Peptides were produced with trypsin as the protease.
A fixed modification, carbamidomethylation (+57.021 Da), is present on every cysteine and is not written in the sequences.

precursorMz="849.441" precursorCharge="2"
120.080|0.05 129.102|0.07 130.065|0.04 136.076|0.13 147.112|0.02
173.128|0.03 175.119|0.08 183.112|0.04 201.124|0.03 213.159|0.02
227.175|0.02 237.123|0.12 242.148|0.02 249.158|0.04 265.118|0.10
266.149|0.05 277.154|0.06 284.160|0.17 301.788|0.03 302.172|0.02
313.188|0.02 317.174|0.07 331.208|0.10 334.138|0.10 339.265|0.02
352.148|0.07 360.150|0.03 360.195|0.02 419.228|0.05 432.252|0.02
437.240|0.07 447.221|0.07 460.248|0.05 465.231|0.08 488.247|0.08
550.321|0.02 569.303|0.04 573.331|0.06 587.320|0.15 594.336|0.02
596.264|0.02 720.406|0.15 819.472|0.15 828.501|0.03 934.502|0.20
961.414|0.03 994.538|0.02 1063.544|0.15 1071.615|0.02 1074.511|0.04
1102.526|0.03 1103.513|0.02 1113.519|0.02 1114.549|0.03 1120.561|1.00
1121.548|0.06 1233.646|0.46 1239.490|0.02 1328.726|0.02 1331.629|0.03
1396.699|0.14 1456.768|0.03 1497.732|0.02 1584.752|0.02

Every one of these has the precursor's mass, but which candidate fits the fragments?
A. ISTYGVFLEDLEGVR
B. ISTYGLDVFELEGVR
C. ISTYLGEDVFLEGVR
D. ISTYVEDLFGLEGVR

Choice C (ISTYLGEDVFLEGVR). The matched b and y ions number 10 for A, 11 for B, 15 for C and 10 for D.

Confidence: 99%
What each peak is: 175.119 is y1, 331.208 is y3, 460.248 is y4, 573.331 is y5, 720.406 is y6, 819.472 is y7, 934.502 is y8, 1063.544 is y9, 1120.561 is y10, 1233.646 is y11, 1396.699 is y12, 1497.732 is y13, 201.124 is b2, 302.172 is b3, 465.231 is b4, 183.112 is b2-H2O, 284.160 is b3-H2O, 447.221 is b4-H2O, 173.128 is a2, 437.240 is a4, 237.123 is internal TY-CO, 249.158 is internal YL-CO, 265.118 is internal TY, 277.154 is internal YL, 334.138 is internal STY-H2O, 352.148 is internal STY, 120.080 is Imm-F, 136.076 is Imm-Y